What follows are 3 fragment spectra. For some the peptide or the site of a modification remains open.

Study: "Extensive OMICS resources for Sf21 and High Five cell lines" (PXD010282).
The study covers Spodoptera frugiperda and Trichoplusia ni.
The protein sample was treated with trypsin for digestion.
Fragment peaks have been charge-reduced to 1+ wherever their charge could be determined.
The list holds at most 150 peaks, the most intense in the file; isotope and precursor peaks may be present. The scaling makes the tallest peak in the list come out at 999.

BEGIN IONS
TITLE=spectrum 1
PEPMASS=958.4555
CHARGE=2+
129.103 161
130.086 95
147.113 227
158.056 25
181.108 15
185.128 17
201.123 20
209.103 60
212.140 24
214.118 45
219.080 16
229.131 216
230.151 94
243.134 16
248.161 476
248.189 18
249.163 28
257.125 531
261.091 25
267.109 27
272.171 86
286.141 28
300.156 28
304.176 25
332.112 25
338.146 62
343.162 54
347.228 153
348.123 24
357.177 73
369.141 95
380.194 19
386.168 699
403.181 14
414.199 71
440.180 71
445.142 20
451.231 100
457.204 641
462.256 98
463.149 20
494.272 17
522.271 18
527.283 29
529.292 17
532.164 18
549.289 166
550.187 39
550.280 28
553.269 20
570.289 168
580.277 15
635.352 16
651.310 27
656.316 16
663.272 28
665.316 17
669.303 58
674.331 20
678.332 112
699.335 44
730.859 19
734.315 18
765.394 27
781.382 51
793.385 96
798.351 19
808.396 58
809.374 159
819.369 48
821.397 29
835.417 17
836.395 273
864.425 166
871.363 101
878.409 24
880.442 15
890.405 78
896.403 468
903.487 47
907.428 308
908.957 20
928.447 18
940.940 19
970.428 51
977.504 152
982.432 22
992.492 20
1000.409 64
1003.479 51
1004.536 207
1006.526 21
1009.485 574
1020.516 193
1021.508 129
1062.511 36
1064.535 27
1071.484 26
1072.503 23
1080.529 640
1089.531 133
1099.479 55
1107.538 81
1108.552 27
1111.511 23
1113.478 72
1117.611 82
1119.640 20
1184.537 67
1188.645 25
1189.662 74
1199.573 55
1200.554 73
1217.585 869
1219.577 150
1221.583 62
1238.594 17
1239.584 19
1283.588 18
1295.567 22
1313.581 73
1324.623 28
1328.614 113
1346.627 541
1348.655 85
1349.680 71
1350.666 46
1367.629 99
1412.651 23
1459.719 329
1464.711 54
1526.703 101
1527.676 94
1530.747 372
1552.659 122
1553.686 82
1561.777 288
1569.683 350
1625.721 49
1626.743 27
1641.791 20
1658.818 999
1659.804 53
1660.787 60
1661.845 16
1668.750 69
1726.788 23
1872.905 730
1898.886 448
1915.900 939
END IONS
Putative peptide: [Carbamyl]-GGVEALEHALSMESDVTK (80%)
Annotation: 129.103 -> y1-H2O | 130.086 -> y1-NH3 | 147.113 -> y1 | 158.056 -> b2 | 181.108 -> internal HA-CO | 185.128 -> internal AL | 201.123 -> internal LS | 209.103 -> internal HA | 219.080 -> internal SM | 229.131 -> a3 | 230.151 -> y2-H2O | 243.134 -> internal LE | 248.161 -> y2 | 249.163 -> y2 13C | 257.125 -> b3 | 261.091 -> internal ME | 267.109 -> internal EH | 286.141 -> internal GVE | 300.156 -> internal VEA | 332.112 -> internal ESD | 338.146 -> internal EHA | 347.228 -> y3 | 348.123 -> internal SME | 357.177 -> internal GVEA | 380.194 -> internal LEH | 386.168 -> b4 | 403.181 -> internal SDVT | 451.231 -> internal ALEH | 457.204 -> b5 | 462.256 -> y4 | 463.149 -> internal MESD | 549.289 -> y5 | 570.289 -> b6 | 678.332 -> y6 | 699.335 -> b7 | 808.396 -> a8 | 809.374 -> y7 | 821.397 -> y15-H2O^2 | 836.395 -> b8 | 896.403 -> y8 | 907.428 -> b9 | 1009.485 -> y9 | 1020.516 -> b10 | 1062.511 -> y10-H2O | 1080.529 -> y10 | 1089.531 -> b11-H2O | 1107.538 -> b11 | 1199.573 -> y11-H2O | 1200.554 -> y11-NH3 | 1217.585 -> y11 | 1238.594 -> b12 | 1328.614 -> y12-H2O | 1346.627 -> y12 | 1367.629 -> b13 | 1459.719 -> y13 | 1530.747 -> y14 | 1569.683 -> b15 | 1641.791 -> y15-H2O | 1668.750 -> b16 | 1915.900 -> parent

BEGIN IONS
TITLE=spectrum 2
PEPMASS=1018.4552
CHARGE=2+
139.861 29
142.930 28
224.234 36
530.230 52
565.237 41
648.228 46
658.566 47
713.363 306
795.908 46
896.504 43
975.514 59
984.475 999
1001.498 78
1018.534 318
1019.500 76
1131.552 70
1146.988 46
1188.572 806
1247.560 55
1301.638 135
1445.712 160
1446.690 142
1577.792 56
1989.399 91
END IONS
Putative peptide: GDTGEMGSIGFP[Oxidation]GTPGETGPR (40%)
Annotation: 648.228 -> b7 | 713.363 -> y7 | 984.475 -> y10 | 1131.552 -> y11 | 1188.572 -> y12 | 1445.712 -> y15

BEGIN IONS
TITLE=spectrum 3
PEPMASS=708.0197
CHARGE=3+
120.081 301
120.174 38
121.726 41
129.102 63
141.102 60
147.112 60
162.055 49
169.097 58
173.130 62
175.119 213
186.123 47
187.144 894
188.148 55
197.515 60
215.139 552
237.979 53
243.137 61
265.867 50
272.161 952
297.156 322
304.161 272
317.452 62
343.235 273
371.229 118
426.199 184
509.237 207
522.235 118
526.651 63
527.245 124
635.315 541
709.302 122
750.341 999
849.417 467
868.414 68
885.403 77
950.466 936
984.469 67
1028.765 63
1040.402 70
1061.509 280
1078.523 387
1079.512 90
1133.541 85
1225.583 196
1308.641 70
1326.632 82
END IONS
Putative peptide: TLGVPAQETFQTVDLW[Dioxidation]ER (90%)
PTMs: dioxidation on W16
Chemical formula: C94H144N24O32
Residues the ladder does not order: T1-L2, P5-E8
Annotation: 120.081 -> F immonium | 141.102 -> internal PA-CO | 169.097 -> internal PA | 175.119 -> y1 | 187.144 -> a2 | 188.148 -> a2 13C | 215.139 -> b2 | 272.161 -> b3 | 297.156 -> internal PAQ | 304.161 -> y2 | 343.235 -> a4 | 371.229 -> b4 | 426.199 -> internal PAQE | 522.235 -> y3 | 527.245 -> internal PAQET | 635.315 -> y4 | 750.341 -> y5 | 849.417 -> y6 | 950.466 -> y7 | 1078.523 -> y8 | 1225.583 -> y9 | 1326.632 -> y10